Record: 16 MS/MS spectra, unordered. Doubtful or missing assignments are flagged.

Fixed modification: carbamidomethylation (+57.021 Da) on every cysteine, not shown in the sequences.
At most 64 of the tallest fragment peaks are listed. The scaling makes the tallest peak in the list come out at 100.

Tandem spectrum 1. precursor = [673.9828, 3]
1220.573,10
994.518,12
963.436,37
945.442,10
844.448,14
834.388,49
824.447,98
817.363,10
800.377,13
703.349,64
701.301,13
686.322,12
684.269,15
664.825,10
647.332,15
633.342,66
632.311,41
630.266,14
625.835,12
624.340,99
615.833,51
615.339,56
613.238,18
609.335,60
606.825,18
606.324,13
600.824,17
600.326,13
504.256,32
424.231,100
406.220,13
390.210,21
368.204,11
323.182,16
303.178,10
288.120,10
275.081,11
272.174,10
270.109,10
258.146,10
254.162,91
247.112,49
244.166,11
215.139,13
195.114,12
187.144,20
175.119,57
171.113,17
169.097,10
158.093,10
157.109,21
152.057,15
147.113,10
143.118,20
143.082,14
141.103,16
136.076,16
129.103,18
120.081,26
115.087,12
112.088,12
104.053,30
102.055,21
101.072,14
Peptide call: AANCGGVAVSGLEMAQNSQR
Probability correct: 99%
Fragment ions: {"Imm-Q": 101.072, "Imm-E": 102.055, "Imm-M": 104.053, "Imm-R-NH3": 112.088, "a2": 115.087, "b2": 143.082, "y1-H2O": 157.109, "y1-NH3": 158.093, "y1": 175.119, "int. AVS": 258.146, "int. CGG": 275.081, "y2": 303.178, "y3": 390.210, "y4": 504.256, "b7-NH3": 613.238, "b7": 630.266, "y5": 632.311, "b8-NH3": 684.269, "y6-NH3": 686.322, "b8": 701.301, "y6": 703.349, "b9": 800.377, "y7-NH3": 817.363, "y7": 834.388, "y8": 963.436, "y11": 1220.573}

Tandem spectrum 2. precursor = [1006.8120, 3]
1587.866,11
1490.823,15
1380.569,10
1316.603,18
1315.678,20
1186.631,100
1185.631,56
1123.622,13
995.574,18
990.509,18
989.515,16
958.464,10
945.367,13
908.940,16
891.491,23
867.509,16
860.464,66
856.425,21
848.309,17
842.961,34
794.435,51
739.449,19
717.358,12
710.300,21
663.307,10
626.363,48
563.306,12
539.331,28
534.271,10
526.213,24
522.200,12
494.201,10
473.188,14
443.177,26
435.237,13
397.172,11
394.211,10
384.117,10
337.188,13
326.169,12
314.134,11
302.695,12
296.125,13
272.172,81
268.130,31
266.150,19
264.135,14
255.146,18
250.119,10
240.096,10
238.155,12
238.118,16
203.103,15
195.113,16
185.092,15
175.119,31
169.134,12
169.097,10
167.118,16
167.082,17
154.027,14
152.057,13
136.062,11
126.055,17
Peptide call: ASS(ph)PVQES(ph)PPPPPPPAAQQQQISGPIPR
Probability correct: 75%
Runners-up: AS(ph)SPVQES(ph)PPPPPPPAAQQQQISGPIPR 20%
The site of the modification is ambiguous.
Fragment ions under the best match: {"y1": 175.119, "y2-NH3": 255.146, "int. PPA": 266.150, "y2": 272.172, "int. PPAA": 337.188, "a5": 494.201, "b5": 522.200, "y5": 539.331, "y6": 626.363, "y7": 739.449, "y15++": 794.435, "y16++": 842.961, "y8": 867.509, "y17++": 891.491, "b9-H3PO4": 945.367, "y9": 995.574, "y10": 1123.622, "y14": 1490.823, "y15": 1587.866}

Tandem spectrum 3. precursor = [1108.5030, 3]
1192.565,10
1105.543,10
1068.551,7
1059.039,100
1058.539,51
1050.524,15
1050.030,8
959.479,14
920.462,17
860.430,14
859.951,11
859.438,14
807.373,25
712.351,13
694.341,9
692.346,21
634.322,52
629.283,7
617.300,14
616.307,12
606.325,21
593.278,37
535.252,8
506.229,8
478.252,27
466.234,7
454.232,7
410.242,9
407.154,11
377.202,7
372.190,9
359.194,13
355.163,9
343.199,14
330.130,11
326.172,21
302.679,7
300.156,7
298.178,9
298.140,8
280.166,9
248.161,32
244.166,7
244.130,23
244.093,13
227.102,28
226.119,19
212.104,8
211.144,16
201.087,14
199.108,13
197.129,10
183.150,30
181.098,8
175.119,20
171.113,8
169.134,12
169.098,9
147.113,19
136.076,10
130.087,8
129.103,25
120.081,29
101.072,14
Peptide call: KDQYVPEVS(ph)ALDFTQNSESGQLDVDTETK
Probability correct: 50%
Runners-up: KDQYVPEVSALDFTQNS(ph)ESGQLDVDTETK 30%; KDQYVPEVSALDFT(ph)QNSESGQLDVDTETK 15%
The site of the modification is ambiguous.
Fragment ions under the best match: {"Imm-Q": 101.072, "Imm-F": 120.081, "y1-H2O": 129.103, "y1-NH3": 130.087, "Imm-Y": 136.076, "y1": 147.113, "int. VP-CO": 169.134, "int. VP": 197.129, "b2-H2O": 226.119, "b2-NH3": 227.102, "int. DQ": 244.093, "b2": 244.130, "y2": 248.161, "int. ALD": 300.156, "int. VPE": 326.172, "int. DVD": 330.130, "b3-NH3": 355.163, "y3-H2O": 359.194, "b3": 372.190, "y3": 377.202, "int. DQY": 407.154, "y4": 478.252, "int. DQYV": 506.229, "b4": 535.252, "y5": 593.278, "a5": 606.325, "b5-H2O": 616.307, "b5-NH3": 617.300, "b5": 634.322, "y6": 692.346, "y7": 807.373, "y8": 920.462, "b8": 959.479, "y10": 1105.543, "y11": 1192.565}

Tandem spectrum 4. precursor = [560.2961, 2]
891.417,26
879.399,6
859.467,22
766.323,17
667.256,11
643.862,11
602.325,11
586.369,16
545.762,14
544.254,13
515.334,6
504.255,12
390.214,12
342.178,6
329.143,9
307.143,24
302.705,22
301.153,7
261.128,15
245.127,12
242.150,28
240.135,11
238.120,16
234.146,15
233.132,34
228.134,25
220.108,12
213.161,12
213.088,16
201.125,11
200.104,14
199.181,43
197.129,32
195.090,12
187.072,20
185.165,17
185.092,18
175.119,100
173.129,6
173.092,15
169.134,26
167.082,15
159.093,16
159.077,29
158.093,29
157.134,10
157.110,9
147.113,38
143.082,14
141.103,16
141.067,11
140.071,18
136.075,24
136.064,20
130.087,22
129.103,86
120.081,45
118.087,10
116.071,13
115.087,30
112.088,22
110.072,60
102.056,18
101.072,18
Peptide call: M(ox)LTGDAVGIAR
Probability correct: 90%
Fragment ions: {"Imm-R-NH3": 112.088, "y1-H2O": 157.110, "y1-NH3": 158.093, "y1": 175.119, "b2-CH4SO": 197.129, "a2": 233.132, "b2": 261.128, "y5": 515.334, "y6": 586.369, "y9": 859.467}

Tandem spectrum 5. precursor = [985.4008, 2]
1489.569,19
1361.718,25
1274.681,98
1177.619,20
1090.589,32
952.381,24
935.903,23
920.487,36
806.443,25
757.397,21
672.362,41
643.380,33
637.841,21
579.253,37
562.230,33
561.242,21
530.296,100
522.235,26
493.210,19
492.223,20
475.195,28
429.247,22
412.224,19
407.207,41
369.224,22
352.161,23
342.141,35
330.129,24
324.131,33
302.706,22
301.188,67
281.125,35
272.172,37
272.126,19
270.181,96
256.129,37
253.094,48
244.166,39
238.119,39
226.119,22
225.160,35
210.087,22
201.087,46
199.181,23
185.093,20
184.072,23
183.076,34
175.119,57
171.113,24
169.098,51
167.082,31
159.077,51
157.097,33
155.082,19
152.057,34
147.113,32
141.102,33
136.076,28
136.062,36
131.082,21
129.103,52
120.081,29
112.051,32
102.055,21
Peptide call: VGLIGSCTNSS(ph)YEDMTR
Probability correct: 40%
Runners-up: VGLIGSCTNS(ph)SYEDMTR 30%; VGLIGSCT(ph)NSSYEDMTR 10%
The site of the modification is ambiguous.
Fragment ions under the best match: {"Imm-E": 102.055, "a2": 129.103, "Imm-Y": 136.076, "b2": 157.097, "y1": 175.119, "b3": 270.181, "y3": 407.207, "y4": 522.235, "y13-H3PO4": 1489.569}

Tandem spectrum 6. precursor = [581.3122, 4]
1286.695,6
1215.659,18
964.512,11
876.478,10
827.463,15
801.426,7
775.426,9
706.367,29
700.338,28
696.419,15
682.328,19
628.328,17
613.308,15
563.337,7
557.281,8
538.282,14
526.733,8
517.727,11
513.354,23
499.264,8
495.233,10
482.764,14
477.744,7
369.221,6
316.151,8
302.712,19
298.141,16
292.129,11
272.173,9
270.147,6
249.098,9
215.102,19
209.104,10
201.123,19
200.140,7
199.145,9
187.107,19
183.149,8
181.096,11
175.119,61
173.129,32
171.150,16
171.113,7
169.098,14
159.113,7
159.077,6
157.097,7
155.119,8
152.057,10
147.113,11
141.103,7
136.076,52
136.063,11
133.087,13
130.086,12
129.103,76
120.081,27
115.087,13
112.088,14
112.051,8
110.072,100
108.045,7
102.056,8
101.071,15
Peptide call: VDTVVVSAQHAPEITTEELRK
Probability correct: 90%
Fragment ions: {"Imm-Q": 101.071, "Imm-E": 102.056, "Imm-H": 110.072, "Imm-R-NH3": 112.088, "y1-H2O": 129.103, "y1-NH3": 130.086, "y1": 147.113, "a2": 187.107, "y3-NH3++": 200.140, "b2": 215.102, "b3-H2O": 298.141, "b3": 316.151, "y6": 775.426, "y7": 876.478, "y10": 1215.659, "y11": 1286.695}

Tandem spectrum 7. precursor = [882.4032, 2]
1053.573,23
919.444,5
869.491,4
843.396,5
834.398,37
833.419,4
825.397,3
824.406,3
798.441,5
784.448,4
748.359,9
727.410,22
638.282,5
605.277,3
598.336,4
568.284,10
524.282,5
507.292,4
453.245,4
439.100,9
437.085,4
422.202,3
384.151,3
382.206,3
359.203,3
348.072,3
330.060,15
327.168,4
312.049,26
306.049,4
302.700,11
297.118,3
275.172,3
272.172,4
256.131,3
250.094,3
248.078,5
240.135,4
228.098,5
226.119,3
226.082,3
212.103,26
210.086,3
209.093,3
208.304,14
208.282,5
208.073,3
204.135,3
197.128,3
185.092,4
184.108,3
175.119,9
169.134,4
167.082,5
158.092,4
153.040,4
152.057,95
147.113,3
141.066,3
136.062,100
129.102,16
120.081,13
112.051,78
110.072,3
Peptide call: SASSS(ph)PNPSAAPAAAAAAGK
Probability correct: 55%
Runners-up: S(ph)ASSSPNPSAAPAAAAAAGK 30%; SASS(ph)SPNPSAAPAAAAAAGK 5%
The site of the modification is ambiguous.
Fragment ions under the best match: {"y1-H2O": 129.102, "b2-H2O": 141.066, "y1": 147.113, "y2": 204.135, "b3-H2O": 228.098, "y3": 275.172, "y9": 727.410, "y10": 798.441, "prec-H3PO4++": 833.419, "y11": 869.491, "y13": 1053.573}

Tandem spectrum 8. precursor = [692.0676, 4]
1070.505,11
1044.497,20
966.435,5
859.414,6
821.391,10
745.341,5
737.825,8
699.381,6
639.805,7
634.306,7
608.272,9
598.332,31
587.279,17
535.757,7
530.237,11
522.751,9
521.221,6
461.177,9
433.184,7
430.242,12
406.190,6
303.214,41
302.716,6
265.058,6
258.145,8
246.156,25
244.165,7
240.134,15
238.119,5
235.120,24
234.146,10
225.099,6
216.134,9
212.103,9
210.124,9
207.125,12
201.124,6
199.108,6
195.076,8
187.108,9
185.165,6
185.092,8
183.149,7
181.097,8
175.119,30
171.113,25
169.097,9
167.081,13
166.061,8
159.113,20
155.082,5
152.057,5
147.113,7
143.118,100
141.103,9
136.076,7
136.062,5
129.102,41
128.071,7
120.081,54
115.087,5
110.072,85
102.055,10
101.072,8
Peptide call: TREGNDLYHEMQETSVIQLDGDSK
Probability correct: 90%
Fragment ions: {"Imm-Q": 101.072, "Imm-E": 102.055, "Imm-H": 110.072, "y1-H2O": 129.102, "Imm-Y": 136.076, "y1": 147.113, "y2-H2O": 216.134, "y2": 234.146, "y4": 406.190, "y5": 521.221, "b10++": 608.272, "y6": 634.306, "b12++": 737.825, "y7-NH3": 745.341}

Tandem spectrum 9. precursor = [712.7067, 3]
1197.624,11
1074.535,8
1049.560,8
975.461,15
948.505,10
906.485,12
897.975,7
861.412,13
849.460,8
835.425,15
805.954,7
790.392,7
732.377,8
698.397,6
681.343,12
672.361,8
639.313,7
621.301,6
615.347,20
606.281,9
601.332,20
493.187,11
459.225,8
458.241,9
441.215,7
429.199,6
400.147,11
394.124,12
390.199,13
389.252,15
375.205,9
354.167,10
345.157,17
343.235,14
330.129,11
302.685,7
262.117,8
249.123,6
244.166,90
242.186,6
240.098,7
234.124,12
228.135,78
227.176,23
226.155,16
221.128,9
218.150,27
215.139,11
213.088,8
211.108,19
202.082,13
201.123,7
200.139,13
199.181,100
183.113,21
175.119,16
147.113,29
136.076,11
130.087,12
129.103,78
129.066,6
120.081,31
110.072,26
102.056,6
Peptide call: LINSSEIQSVLRT(ph)PKGDAK
Probability correct: 70%
Runners-up: LINSSEIQS(ph)VLRTPKGDAK 10%
The site of the modification is ambiguous.
Fragment ions under the best match: {"Imm-E": 102.056, "y1-H2O": 129.103, "y1-NH3": 130.087, "y1": 147.113, "a2": 199.181, "y2-H2O": 200.139, "y2-NH3": 201.123, "y2": 218.150, "b2": 227.176, "y4": 390.199, "y6": 615.347, "y15-H3PO4++": 805.954, "y16-H3PO4++": 849.460, "y17-H3PO4++": 906.485}

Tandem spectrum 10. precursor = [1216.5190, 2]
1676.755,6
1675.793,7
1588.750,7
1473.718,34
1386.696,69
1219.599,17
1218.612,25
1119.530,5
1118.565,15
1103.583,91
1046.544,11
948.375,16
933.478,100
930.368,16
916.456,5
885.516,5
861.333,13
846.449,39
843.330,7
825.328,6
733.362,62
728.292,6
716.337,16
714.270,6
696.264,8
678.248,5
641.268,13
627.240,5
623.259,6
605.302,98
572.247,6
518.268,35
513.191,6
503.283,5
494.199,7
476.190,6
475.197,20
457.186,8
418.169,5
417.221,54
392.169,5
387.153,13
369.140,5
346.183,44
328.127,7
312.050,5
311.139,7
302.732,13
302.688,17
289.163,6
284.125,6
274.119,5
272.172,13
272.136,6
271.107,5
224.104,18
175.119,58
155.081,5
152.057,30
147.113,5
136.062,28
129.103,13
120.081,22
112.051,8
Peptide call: FSGGS(ph)GPSSDSPADGLSLQSTAGNR
Probability correct: 50%
Runners-up: FS(ph)GGSGPSSDSPADGLSLQSTAGNR 25%; FSGGSGPS(ph)SDSPADGLSLQSTAGNR 15%
The site of the modification is ambiguous.
Fragment ions under the best match: {"Imm-F": 120.081, "int. GP": 155.081, "y1": 175.119, "y2-NH3": 272.136, "b3-H2O": 274.119, "int. PAD": 284.125, "y2": 289.163, "y3": 346.183, "int. PSSD": 387.153, "y4": 417.221, "b5-H3PO4": 418.169, "b6-H3PO4": 475.197, "y5": 518.268, "b7-H3PO4": 572.247, "y6": 605.302, "y7-NH3": 716.337, "y7": 733.362, "y8": 846.449, "b10-H3PO4": 861.333, "y9-NH3": 916.456, "y9": 933.478, "b11-H3PO4": 948.375, "y11": 1103.583, "y12": 1218.612, "y14": 1386.696, "y15": 1473.718, "y16": 1588.750, "y17": 1675.793}

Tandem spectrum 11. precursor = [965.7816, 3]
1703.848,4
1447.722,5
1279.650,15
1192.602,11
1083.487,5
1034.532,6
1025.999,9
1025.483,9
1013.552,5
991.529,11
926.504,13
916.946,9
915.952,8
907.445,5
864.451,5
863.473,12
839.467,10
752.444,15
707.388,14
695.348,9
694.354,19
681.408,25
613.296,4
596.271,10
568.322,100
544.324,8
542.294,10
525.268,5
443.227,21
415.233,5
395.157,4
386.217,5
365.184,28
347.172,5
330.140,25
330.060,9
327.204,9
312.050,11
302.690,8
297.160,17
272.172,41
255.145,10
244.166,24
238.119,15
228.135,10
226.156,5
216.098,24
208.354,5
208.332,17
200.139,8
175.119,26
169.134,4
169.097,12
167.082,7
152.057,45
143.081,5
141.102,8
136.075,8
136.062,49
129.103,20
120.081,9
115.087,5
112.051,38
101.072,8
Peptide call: SQNLVSTPPSTPSGTSSS(ph)SSSSALPAQPR
Probability correct: 15%
Runners-up: SQNLVSTPPSTPSGTSSSS(ph)SSSALPAQPR 15%; SQNLVSTPPST(ph)PSGTSSSSSSSALPAQPR 15%; SQNLVSTPPSTPSGTSS(ph)SSSSSALPAQPR 15%
The site of the modification is ambiguous.
Fragment ions under the best match: {"Imm-Q": 101.072, "y1": 175.119, "b2": 216.098, "y2-NH3": 255.145, "y2": 272.172, "int. NLV": 327.204, "b3": 330.140, "a4": 415.233, "b4": 443.227, "b5-NH3": 525.268, "b5": 542.294, "y5": 568.322, "y6": 681.408, "y7": 752.444, "y8": 839.467, "b9-NH3": 907.445, "y9": 926.504, "y10": 1013.552, "y22++": 1083.487, "b12-NH3": 1192.602}

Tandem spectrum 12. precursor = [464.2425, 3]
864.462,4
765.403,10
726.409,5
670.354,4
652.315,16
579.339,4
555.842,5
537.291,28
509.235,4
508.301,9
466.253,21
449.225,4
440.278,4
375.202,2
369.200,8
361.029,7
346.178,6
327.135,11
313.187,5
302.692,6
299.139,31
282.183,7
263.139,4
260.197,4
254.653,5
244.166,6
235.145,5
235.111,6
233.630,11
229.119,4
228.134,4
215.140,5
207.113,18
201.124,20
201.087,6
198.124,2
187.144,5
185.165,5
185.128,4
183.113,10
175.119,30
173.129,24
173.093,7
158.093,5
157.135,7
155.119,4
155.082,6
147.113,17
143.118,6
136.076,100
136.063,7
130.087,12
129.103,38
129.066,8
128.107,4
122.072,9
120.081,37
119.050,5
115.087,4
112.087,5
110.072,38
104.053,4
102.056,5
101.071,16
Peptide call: YYVTVIDAPGHR
Probability correct: 99%
Fragment ions: {"Imm-H": 110.072, "Imm-R-NH3": 112.087, "Imm-Y": 136.076, "int. PG": 155.082, "y1-NH3": 158.093, "int. VT-CO": 173.129, "y1": 175.119, "int. VT-H2O": 183.113, "int. VT": 201.124, "int. ID": 229.119, "y4++": 233.630, "int. YV-CO": 235.145, "int. YV": 263.139, "a2": 299.139, "b2": 327.135, "y3": 369.200, "y4-NH3": 449.225, "y4": 466.253, "b4-H2O": 509.235, "y5": 537.291, "y6": 652.315, "y7": 765.403, "y8": 864.462}

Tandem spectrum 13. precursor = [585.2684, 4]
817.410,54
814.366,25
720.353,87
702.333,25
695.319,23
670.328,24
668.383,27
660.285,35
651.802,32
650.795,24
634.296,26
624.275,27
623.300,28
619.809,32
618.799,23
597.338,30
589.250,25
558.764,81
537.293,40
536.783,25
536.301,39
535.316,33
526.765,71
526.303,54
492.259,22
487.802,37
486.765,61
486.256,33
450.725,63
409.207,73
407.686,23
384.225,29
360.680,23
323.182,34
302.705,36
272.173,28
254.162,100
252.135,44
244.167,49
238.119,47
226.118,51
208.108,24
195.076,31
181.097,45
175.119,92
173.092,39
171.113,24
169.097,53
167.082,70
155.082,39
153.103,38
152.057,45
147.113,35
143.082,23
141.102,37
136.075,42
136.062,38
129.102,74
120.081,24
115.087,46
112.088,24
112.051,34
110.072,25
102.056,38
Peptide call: RPS(ph)PAAATAEPATEAAAAAAAS(ph)PK
Probability correct: 90%
Fragment ions: {"Imm-E": 102.056, "Imm-R-NH3": 112.088, "y1-H2O": 129.102, "y1": 147.113, "y2": 244.167, "b2": 254.162, "b3-H3PO4": 323.182, "y4-H3PO4": 384.225, "b8-H2O++": 407.686, "y6-H3PO4": 526.303, "b5": 589.250, "y7-H3PO4": 597.338, "y6": 624.275, "b6": 660.285, "y7": 695.319, "b8-H2O": 814.366}

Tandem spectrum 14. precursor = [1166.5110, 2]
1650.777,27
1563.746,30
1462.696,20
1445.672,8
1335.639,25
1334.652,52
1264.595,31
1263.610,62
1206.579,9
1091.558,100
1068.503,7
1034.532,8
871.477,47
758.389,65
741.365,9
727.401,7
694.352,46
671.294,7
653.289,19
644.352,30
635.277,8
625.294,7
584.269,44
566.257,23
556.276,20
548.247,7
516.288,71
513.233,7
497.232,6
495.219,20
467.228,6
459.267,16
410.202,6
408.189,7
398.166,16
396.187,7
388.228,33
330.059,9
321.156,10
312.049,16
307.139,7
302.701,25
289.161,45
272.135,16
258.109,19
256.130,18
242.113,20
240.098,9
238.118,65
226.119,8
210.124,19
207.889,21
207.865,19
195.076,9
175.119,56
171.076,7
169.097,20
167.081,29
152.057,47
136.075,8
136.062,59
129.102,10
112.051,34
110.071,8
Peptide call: SSTAS(ph)PASTQAGDGYLNQGAVNR
Probability correct: 80%
Runners-up: SST(ph)ASPASTQAGDGYLNQGAVNR 10%; S(ph)STASPASTQAGDGYLNQGAVNR 5%
The site of the modification is ambiguous.
Fragment ions under the best match: {"Imm-Y": 136.075, "int. PA": 169.097, "y1": 175.119, "int. PAS-H2O": 238.118, "int. PAS": 256.130, "b3-H2O": 258.109, "y2-NH3": 272.135, "y2": 289.161, "y3": 388.228, "y4": 459.267, "b6-H3PO4": 513.233, "y5": 516.288, "b7-H3PO4": 584.269, "y6": 644.352, "b8-H3PO4": 671.294, "y7-NH3": 741.365, "y7": 758.389, "y8": 871.477, "y9": 1034.532, "y10": 1091.558, "y11": 1206.579, "y12": 1263.610, "y13": 1334.652, "y14-NH3": 1445.672, "y14": 1462.696, "y15": 1563.746, "y16": 1650.777}

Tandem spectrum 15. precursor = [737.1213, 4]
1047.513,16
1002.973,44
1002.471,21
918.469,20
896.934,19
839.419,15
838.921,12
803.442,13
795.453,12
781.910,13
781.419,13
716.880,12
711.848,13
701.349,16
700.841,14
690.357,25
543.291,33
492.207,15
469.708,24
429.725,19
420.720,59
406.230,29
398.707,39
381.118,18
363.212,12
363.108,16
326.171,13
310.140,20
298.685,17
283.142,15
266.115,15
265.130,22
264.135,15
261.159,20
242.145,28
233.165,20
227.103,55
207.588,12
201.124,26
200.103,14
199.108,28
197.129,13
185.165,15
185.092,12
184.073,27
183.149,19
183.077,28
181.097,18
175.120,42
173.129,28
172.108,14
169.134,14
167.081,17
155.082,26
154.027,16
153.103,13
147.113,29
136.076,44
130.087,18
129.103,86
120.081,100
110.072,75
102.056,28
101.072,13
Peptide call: QAT(ph)PEVTTVERPLPVSLEDLFHGTTK
Probability correct: 85%
Fragment ions: {"a1": 101.072, "Imm-E": 102.056, "Imm-H": 110.072, "Imm-F": 120.081, "y1-H2O": 129.103, "y1-NH3": 130.087, "y1": 147.113, "a2": 172.108, "b2-NH3": 183.077, "b2": 200.103, "b3-H3PO4": 283.142, "int. PEV": 326.171, "b3-H2O": 363.108, "b3": 381.118, "y4": 406.230, "y5": 543.291, "y6": 690.357, "y7": 803.442, "y8": 918.469, "y9": 1047.513}

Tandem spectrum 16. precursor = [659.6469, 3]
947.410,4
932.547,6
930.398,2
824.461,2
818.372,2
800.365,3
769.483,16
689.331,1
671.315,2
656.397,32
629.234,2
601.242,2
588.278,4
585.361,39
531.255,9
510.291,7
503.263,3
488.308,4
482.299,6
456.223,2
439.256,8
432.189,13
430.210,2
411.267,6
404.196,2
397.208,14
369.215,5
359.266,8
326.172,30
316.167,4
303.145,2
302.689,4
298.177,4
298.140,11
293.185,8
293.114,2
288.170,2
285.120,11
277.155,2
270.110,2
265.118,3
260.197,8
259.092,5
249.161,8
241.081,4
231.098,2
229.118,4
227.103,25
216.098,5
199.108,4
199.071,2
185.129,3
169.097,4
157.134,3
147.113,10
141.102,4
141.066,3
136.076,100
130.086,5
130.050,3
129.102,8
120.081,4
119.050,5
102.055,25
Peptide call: TNS(ph)FVGTEEYIAPEVIK
Probability correct: 98%
Fragment ions: {"Imm-E": 102.055, "Imm-F": 120.081, "y1-H2O": 129.102, "y1-NH3": 130.086, "Imm-Y": 136.076, "int. AP-CO": 141.102, "y1": 147.113, "int. IA-CO": 157.134, "int. AP": 169.097, "int. IA": 185.129, "b2-NH3": 199.071, "int. PE-CO": 199.108, "b2": 216.098, "int. PE": 227.103, "int. EV": 229.118, "int. TE": 231.098, "int. EE-H2O": 241.081, "int. YI-CO": 249.161, "int. EE": 259.092, "y2": 260.197, "int. EY-CO": 265.118, "int. YI": 277.155, "b3-H3PO4": 285.120, "int. EY": 293.114, "y5++": 293.185, "int. APE": 298.140, "int. PEV": 326.172, "y3": 359.266, "int. APEV": 397.208, "b4-H3PO4": 432.189, "int. PEVI": 439.256, "y4": 488.308, "b5-H3PO4": 531.255, "y5": 585.361, "b6-H3PO4": 588.278, "a5": 601.242, "b5": 629.234, "y6": 656.397, "b7-H3PO4": 689.331, "y7": 769.483, "b8-H3PO4": 818.372, "y8": 932.547, "b9-H3PO4": 947.410}

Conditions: The biological source of the sample is Neurospora crassa. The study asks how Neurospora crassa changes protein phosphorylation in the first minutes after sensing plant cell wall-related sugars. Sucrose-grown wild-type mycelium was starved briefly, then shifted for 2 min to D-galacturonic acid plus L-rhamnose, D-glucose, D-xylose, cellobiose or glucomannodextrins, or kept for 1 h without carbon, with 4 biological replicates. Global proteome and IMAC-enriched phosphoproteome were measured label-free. The protease used was trypsin. Instrument of acquisition: Q Exactive.